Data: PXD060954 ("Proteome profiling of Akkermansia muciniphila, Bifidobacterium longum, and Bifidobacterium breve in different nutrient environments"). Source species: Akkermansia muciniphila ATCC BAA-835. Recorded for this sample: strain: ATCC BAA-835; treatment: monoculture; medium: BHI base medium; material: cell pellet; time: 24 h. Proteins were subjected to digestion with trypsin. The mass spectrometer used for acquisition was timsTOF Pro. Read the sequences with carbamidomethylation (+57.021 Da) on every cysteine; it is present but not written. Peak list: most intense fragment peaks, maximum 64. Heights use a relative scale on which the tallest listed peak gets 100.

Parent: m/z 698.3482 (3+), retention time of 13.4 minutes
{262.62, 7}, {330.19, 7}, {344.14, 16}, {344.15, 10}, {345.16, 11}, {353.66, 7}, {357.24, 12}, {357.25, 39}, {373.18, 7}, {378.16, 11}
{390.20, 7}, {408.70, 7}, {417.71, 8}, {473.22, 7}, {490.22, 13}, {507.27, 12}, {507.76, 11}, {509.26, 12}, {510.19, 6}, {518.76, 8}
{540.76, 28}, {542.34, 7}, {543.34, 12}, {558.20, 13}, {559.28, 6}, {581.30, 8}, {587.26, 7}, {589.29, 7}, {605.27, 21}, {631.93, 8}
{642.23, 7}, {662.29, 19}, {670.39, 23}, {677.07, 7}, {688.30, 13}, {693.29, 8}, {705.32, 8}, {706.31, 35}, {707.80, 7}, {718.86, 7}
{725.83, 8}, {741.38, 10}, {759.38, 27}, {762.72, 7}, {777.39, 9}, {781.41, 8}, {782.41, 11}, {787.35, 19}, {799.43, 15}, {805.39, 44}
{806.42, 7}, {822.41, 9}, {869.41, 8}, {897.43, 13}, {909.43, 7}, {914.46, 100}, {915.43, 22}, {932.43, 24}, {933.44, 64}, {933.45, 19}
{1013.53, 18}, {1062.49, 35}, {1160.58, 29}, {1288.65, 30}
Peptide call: KNNTM[Oxidation]TVQFVDEQGQPIK [high]
Monoisotopic mass: 2092.0259 Da
Matched intensity: 56%
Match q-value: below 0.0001
Protein: Uncharacterized protein (Amuc_1569, B2ULK3)
Protein positions: 116-133
Organism: Akkermansia muciniphila
Observed mass: 2092.023 Da
Stretches of unproven order: K1-M5, G14-Q15, P16-K18
Marked peaks: 344.15 [int(VDE)], 353.66 [b6++], 357.25 [y3+], 507.27 [y9++], 540.76 [b9++], 542.34 [y5+], 581.30 [b10-H2O++], 587.26 [b5-H2O+], 605.27 [b5+], 670.39 [y6+], 688.30 [b6-H2O+], 706.31 [b6+], 777.39 [a7+], 781.41 [y7-H2O+], 782.41 [y7-NH3+], 799.43 [y7+], 805.39 [b7+], 897.43 [y8-NH3+], 914.46 [y8+], 915.43 [b8-H2O+], 933.45 [b8+], 1013.53 [y9+], 1062.49 [b9-H2O+], 1160.58 [y10+], 1288.65 [y11+]